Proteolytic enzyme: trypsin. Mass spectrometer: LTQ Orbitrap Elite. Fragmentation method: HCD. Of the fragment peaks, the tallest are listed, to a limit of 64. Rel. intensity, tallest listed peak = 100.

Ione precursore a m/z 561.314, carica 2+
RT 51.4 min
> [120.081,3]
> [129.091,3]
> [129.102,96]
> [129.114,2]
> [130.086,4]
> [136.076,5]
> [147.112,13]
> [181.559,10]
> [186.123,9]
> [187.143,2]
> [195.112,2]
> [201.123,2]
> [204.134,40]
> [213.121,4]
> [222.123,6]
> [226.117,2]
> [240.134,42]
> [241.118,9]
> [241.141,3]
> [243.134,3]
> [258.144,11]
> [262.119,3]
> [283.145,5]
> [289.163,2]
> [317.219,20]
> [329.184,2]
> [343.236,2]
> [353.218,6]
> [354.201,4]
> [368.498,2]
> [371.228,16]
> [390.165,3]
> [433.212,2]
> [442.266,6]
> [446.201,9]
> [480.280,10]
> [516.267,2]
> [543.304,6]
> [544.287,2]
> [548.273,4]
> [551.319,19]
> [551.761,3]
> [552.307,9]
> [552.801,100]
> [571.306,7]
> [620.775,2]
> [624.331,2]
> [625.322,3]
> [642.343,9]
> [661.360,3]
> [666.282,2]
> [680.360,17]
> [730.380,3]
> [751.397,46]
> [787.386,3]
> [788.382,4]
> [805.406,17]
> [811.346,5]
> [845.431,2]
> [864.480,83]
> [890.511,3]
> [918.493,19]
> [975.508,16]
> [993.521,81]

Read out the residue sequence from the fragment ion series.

Precursor at m/z 561.314 and 2+, hence neutral mass 1120.613 Da.

Beginning at water plus a proton (19.018), read the y ions from the C-terminus:
y1 147.112: +128.094 = K
y2 204.134: +57.022 = G
y3 317.219: +113.085 = L/I
y4 480.280: +163.061 = Y
y5 551.319: +71.039 = A
y6 680.360: +129.041 = E
y7 751.397: +71.037 = A
y8 864.480: +113.083 = L/I
y9 993.521: +129.041 = E
The whole peptide (MH+) lies 128.10 above the last y ion, matching K

b ions, from the N-terminus, starting at a proton (1.007):
b2 258.144: +257.137 = a gap that may be E + K, or R + T (this step gives no order)
b3 371.228: +113.084 = L/I
b4 442.266: +71.038 = A
b5 571.306: +129.040 = E
b6 642.343: +71.037 = A
b7 805.406: +163.063 = Y
b8 918.493: +113.087 = L/I
b9 975.508: +57.015 = G
What remains between the final b ion and the whole peptide (MH+, less water)? 128.10 = K

matched_peptide = KEIAEAYLGK; calculated_mass = 1120.613 Da. Caveat: nothing in these steps tells L from I.

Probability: 99%
Ions assigned: 129.102: y1-H2O; 130.086: y1-NH3; 136.076: Imm-Y; 147.112: y1; 186.123: y2-H2O; 204.134: y2; 240.134: b2-H2O; 241.118: b2-NH3; 243.134: internal EI; 258.144: b2; 317.219: y3; 343.236: a3; 353.218: b3-H2O; 354.201: b3-NH3; 371.228: b3; 442.266: b4; 480.280: y4; 551.319: y5; 552.307: parent-H2O^2+; 552.801: parent-NH3^2+; 571.306: b5; 624.331: b6-H2O; 625.322: b6-NH3; 642.343: b6; 680.360: y6; 751.397: y7; 788.382: b7-NH3; 805.406: b7; 864.480: y8; 918.493: b8; 975.508: b9; 993.521: y9